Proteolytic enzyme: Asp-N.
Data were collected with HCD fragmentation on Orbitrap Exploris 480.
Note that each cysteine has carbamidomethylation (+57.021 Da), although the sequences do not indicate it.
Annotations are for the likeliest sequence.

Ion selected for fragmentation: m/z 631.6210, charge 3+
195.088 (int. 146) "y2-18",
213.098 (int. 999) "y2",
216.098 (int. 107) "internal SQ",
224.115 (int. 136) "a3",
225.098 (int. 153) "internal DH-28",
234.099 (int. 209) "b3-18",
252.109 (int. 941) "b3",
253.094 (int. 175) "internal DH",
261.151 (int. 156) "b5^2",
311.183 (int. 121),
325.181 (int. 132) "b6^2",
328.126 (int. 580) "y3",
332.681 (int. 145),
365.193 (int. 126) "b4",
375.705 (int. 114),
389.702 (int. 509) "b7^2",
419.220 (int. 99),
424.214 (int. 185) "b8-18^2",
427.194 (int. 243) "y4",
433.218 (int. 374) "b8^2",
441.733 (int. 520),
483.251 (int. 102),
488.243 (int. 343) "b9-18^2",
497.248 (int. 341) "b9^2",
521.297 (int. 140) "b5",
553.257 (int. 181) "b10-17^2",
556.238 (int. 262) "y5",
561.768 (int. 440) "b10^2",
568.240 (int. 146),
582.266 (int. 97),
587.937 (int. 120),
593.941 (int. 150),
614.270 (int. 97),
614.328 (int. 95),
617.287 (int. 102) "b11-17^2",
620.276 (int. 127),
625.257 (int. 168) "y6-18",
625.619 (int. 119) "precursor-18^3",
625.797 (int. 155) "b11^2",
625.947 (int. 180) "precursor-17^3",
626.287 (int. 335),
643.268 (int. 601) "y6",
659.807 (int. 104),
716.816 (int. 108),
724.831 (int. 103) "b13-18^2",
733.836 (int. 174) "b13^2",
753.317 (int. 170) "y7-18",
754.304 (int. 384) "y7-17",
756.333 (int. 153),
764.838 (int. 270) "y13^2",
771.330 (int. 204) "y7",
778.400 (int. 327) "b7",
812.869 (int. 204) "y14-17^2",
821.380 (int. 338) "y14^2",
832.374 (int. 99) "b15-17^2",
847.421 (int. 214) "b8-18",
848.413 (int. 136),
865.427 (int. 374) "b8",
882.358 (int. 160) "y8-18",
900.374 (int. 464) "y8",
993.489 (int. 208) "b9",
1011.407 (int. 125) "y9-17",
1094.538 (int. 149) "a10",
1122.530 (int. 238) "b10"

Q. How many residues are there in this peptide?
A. It has 17 residues.

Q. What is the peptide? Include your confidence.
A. {"GGHIRQESQEQSEVDHG": "99%"}

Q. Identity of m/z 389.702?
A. Ion: b7^2. m/z: 389.702. Corresponds to the first 7 residues (GGHIRQE), charge 2+.

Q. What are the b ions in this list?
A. b3, b4, b5, b6, b7, b8, b9, b10, b11 and b13.